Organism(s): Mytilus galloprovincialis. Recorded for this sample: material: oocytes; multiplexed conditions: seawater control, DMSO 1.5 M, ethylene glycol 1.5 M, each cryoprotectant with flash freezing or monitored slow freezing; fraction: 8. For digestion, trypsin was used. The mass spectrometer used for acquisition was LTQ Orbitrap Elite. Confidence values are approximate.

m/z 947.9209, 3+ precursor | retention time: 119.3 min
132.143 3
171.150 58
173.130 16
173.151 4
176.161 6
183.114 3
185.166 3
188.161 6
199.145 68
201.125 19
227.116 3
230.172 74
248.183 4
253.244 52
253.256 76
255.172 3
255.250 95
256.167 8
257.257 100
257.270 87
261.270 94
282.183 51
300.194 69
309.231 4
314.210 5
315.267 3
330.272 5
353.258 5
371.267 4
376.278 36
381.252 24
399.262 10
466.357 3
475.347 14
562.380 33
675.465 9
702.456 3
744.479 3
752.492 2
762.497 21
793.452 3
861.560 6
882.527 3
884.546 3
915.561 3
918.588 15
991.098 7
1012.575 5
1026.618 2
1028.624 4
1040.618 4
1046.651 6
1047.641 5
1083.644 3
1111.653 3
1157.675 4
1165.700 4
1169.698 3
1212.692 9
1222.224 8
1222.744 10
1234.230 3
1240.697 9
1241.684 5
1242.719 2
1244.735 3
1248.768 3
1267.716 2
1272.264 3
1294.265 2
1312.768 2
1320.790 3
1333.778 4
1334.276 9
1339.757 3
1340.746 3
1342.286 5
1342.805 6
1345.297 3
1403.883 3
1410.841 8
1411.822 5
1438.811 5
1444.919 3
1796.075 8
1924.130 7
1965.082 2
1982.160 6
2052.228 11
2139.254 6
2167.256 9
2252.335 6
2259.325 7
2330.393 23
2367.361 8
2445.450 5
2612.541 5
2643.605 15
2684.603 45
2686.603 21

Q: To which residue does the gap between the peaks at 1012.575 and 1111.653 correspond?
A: Observed difference: 99.078. Matching residue: valine (V). Residue mass: 99.068.

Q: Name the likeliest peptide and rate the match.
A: {"VVTVIAGESRVEVVK[TMT6plex]QGVSISVK[TMT6plex]": "99%"}

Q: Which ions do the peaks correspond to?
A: a_2 at 171.150; b_2 at 199.145; whole tag at 230.172; b_3-H2O at 282.183; b_3 at 300.194; int TVI at 314.210; a_4 at 371.267; y_1 at 376.278; b_4-H2O at 381.252; b_4 at 399.262; y_2 at 475.347; y_3 at 562.380; y_4 at 675.465; y_9²⁺ at 702.456; y_5-H2O at 744.479; y_5 at 762.497; y_6 at 861.560; y_13²⁺ at 915.561; y_7 at 918.588; b_17²⁺ at 991.098; b_10 at 1012.575; y_8-H2O at 1028.624; b_18²⁺ at 1040.618; y_8 at 1046.651; b_11 at 1111.653; y_18²⁺ at 1165.700; y_19²⁺ at 1222.224; b_12 at 1240.697; b_13 at 1339.757; y_9 at 1403.883; a_14 at 1410.841; b_14 at 1438.811; b_15 at 1796.075; b_16 at 1924.130; b_19 at 2167.256; y_17 at 2259.325; y_18 at 2330.393; b_21 at 2367.361; y_21 at 2643.605

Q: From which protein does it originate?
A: Vitellogenin (MGAL_10B083961, A0A8B6F3S5), residues 2308 to 2330.

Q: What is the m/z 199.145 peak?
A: mz=199.145; ion=b_2; description=the first 2 residues (VV), charge 1+